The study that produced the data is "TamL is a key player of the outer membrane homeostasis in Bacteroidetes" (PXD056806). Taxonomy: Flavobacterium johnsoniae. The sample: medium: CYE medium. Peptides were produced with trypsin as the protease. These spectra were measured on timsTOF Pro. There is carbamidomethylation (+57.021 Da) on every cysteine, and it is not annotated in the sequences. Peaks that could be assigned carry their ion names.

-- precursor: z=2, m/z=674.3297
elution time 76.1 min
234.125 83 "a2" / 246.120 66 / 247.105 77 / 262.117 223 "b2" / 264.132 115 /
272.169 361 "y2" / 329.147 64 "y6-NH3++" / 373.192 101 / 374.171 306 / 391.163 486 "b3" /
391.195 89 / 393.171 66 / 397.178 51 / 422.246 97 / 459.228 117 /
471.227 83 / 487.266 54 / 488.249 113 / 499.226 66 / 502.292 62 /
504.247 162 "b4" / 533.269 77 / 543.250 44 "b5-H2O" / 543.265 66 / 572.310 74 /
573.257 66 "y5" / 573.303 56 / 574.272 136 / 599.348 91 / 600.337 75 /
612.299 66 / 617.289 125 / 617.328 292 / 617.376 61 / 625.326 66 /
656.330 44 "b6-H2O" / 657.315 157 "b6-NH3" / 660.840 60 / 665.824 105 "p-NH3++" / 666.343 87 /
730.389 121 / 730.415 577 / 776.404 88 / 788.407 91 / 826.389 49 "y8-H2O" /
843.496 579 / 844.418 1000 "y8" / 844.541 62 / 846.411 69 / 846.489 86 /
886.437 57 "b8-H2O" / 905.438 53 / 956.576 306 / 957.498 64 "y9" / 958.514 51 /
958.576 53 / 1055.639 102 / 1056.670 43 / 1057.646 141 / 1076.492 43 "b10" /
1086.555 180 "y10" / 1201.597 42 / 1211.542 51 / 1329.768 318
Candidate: FNEIGLTEGDPR
Est. probability: 70%
Precursor neutral mass: 1346.645 Da